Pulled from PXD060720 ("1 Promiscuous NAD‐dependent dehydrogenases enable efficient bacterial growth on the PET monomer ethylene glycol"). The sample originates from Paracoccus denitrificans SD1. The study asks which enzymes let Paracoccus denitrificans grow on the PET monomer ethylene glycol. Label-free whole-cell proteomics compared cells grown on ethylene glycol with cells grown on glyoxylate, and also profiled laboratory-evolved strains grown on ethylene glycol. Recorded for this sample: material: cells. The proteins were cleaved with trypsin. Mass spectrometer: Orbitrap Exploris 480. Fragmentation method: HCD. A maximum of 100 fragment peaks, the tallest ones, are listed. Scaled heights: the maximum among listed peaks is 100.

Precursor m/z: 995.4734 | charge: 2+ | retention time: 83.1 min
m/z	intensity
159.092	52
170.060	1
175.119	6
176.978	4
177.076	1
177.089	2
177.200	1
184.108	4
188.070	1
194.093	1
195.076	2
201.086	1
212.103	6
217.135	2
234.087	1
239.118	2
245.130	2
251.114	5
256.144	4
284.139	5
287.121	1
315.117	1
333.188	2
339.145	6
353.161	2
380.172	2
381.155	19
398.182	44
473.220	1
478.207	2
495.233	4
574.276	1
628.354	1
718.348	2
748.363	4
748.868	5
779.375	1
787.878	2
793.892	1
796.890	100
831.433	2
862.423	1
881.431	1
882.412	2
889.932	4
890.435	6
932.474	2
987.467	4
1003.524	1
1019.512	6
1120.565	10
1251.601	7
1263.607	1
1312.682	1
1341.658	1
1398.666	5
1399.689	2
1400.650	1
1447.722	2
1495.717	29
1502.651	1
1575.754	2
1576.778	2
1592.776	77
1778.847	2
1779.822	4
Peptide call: NPWPPFMTSTLQQEASR [confident]
Theoretical neutral mass: 1988.9414 Da; Precursor error: -4.6 ppm; Matched intensity: 88%; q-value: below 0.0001; Source protein: DNA topoisomerase 1 (topA, A1AZS7); Protein's organism: Paracoccus denitrificans; Precursor neutral mass: 1988.932 Da
What each peak is:
mz,ion
159.092,imm. W
175.119,y1
184.108,a2
194.093,b2-H2O
195.076,b2-NH3
201.086,internal EA
212.103,b2
217.135,internal PF-CO
245.130,internal PF
256.144,internal PW-CO
284.139,internal PW
333.188,y3
380.172,b3-H2O
381.155,b3-NH3
398.182,b3
473.220,internal PPFM
478.207,b4-NH3
495.233,b4
574.276,b5-H2O
718.348,y6
748.363,y13++
748.868,y13++ M+1
787.878,y14-H2O++
796.890,y14++
831.433,y7
889.932,y15++
890.435,y15++ M+1
932.474,y8
1019.512,y9
1120.565,y10
1251.601,y11
1398.666,y12
1495.717,y13
1575.754,y14-NH3
1592.776,y14
1778.847,y15